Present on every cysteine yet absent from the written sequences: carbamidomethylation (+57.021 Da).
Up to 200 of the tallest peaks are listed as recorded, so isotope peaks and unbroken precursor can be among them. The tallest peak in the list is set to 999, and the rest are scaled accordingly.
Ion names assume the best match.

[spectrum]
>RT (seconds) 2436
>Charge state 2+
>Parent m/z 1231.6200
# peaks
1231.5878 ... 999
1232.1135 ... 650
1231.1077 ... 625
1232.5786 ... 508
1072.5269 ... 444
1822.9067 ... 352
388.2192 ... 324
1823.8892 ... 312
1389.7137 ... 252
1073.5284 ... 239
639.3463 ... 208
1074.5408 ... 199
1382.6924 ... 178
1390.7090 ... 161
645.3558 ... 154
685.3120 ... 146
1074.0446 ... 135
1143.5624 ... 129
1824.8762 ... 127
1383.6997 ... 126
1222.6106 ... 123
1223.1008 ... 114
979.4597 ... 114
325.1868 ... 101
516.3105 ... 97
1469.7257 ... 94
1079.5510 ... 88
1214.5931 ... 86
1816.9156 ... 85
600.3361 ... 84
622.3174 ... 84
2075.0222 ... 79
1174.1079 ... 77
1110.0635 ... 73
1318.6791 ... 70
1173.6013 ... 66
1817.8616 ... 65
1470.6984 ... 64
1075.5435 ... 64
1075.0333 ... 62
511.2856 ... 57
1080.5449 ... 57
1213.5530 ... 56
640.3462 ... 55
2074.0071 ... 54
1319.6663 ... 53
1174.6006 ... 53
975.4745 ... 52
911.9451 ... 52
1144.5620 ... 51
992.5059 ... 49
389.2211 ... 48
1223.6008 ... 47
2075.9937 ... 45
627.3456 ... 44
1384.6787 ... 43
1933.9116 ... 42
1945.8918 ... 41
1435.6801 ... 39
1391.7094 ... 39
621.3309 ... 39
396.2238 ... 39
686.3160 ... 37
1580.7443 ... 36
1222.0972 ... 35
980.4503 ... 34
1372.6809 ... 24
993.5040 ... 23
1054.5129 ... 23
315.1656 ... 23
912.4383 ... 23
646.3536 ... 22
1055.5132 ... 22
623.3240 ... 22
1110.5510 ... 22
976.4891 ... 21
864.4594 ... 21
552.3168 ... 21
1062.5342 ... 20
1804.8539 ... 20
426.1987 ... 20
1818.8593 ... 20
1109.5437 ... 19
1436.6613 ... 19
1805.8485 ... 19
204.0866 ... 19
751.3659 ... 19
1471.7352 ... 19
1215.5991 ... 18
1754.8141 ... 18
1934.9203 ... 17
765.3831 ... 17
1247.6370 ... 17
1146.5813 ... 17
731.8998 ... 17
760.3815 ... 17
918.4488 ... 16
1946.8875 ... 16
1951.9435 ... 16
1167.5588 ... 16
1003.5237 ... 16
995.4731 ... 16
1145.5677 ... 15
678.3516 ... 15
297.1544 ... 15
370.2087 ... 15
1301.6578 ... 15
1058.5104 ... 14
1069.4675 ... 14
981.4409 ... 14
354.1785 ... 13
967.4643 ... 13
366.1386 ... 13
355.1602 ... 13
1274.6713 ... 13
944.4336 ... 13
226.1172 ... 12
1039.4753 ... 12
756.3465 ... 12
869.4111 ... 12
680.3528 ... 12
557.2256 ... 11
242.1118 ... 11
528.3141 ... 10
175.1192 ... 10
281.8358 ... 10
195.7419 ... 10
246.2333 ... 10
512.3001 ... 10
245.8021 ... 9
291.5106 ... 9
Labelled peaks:
388.2192 y4
516.3105 y5
645.3558 y6
760.3815 y7
918.4488 y9
975.4745 y10
1072.5269 y11
1143.5624 y12
1214.5931 y13
1382.6924 y15
1469.7257 y16
1822.9067 y19
911.9451 y19++
1074.0446 y22++
1109.5437 y23++
1173.6013 y24++
315.1656 b3
511.2856 b5
639.3463 b6
864.4594 b8
992.5059 b9
1079.5510 b10
1247.6370 b12
1318.6791 b13
1389.7137 b14
1816.9156 b19
1945.8918 b20
2074.0071 b21
370.2087 y4-H2O
627.3456 y6-H2O
1054.5129 y11-H2O
1580.7443 y17-NH3
1804.8539 y19-H2O
1933.9116 y20-NH3
967.4643 y20-NH3++
226.1172 b2-H2O
297.1544 b3-H2O
621.3309 b6-H2O
622.3174 b6-NH3
1062.5342 b10-NH3
1301.6578 b13-NH3
1372.6809 b14-NH3
1222.0972 precursor-H2O++
1222.6106 precursor-NH3++
242.1118 int. PSG
325.1868 int. PVQ
354.1785 int. QPQ
396.2238 int. APVQ
678.3516 int. PVQPQQ
389.2211 y4 isotope
623.3240 b6-NH3 isotope
640.3462 b6 isotope
646.3536 y6 isotope
993.5040 b9 isotope
1055.5132 y11-H2O isotope
1073.5284 y11 isotope
1074.5408 y22++ isotope
1075.0333 y22++ 2nd isotope
1075.5435 y22++ 3rd isotope
1080.5449 b10 isotope
1144.5620 y12 isotope
1145.5677 y12 2nd isotope
1174.1079 y24++ isotope
1174.6006 y24++ 2nd isotope
1215.5991 y13 isotope
1383.6997 y15 isotope
1390.7090 b14 isotope
1391.7094 b14 2nd isotope
1805.8485 y19-H2O isotope
1934.9203 y20-NH3 isotope
1946.8875 b20 isotope
2075.0222 b21 isotope
Call: DKAPVQPQQSPAAAPGGTDEKPSGK via the M+1 peak (good)
Modifications: none; Monoisotopic mass: 2460.2245 Da; Matched intensity: 53%; Bonds covered: 17 of 24; From protein: 26S proteasome non-ATPase regulatory subunit 2 (PSMD2, Q13200); Residues: 7-31; Organism: Homo sapiens; Order not shown by the fragments: P4-V5, P7-Q8, P11-A12, G17-T18, P22-K25

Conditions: The biological material was derived from Homo sapiens. Experimental condition: strain: OVISE; material: cultured cells; genotype: ARID1A mutant with tet-inducible wild-type ARID1A; treatment: vehicle (DMSO); time: 96 h; medium: RPMI 1640 with 10% fetal calf serum. The proteins underwent trypsin digestion. The fragmentation method was HCD.